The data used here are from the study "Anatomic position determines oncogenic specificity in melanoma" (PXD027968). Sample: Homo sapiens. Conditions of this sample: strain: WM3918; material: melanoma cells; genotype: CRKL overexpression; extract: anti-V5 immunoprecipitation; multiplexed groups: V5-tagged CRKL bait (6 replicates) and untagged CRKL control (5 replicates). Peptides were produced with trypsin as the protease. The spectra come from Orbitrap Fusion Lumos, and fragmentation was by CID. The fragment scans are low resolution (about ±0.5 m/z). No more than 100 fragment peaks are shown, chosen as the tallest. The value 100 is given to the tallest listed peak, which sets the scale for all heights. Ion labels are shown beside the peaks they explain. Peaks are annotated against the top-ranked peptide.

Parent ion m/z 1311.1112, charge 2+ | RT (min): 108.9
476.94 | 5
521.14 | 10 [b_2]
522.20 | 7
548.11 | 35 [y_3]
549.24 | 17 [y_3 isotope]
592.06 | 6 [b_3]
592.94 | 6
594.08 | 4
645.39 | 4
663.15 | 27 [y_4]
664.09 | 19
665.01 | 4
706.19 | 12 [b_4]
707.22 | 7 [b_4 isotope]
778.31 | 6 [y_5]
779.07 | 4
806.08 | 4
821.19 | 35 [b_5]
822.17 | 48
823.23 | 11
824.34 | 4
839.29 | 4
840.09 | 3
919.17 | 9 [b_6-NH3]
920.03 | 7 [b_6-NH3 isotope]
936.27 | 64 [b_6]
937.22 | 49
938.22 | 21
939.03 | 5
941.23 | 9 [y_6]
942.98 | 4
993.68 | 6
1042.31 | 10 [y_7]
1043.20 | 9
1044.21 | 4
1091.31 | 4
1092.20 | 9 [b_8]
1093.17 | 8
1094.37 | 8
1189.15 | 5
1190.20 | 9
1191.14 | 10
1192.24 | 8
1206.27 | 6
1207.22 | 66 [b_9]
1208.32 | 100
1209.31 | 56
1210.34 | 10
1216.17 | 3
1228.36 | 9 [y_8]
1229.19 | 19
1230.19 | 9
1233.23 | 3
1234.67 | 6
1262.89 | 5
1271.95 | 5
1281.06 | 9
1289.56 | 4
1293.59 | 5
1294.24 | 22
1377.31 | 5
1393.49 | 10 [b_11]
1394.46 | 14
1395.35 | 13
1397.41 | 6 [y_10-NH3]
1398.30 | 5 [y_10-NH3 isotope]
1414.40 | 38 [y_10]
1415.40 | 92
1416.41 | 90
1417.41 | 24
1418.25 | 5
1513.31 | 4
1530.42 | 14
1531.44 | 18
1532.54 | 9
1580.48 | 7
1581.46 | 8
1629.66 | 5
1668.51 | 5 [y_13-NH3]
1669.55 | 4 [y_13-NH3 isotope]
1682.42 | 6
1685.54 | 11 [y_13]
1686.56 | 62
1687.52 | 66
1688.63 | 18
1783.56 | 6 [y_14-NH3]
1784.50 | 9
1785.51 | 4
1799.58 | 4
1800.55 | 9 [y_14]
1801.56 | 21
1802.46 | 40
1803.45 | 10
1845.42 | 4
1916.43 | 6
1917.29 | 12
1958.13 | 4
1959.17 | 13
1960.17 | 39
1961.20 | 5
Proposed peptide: [+229.1629]-QYANDN[+0.9840]GVDGEWTYDDATK[+229.1629]
Probability: 0.90
Not ruled out: [+229.1629]-QYAN[+0.9840]DNGVDGEWTYDDATK[+229.1629] (0.05)
Modifications: a TMT 6/10/11-plex tag on the N-terminus, deamidation on N6 and a TMT 6/10/11-plex tag on K19
Formula: C108[13C]8H167N25[15N]2O42
Calculated monoisotopic mass: 2620.1971 Da
From protein: Immunoglobulin G-binding protein G (spg, P06654)
Location: 258-276
Observed mass: 2620.208 Da
Stretches of unproven order: Q1-Y2, G7-V8, G10-E11, A17-K19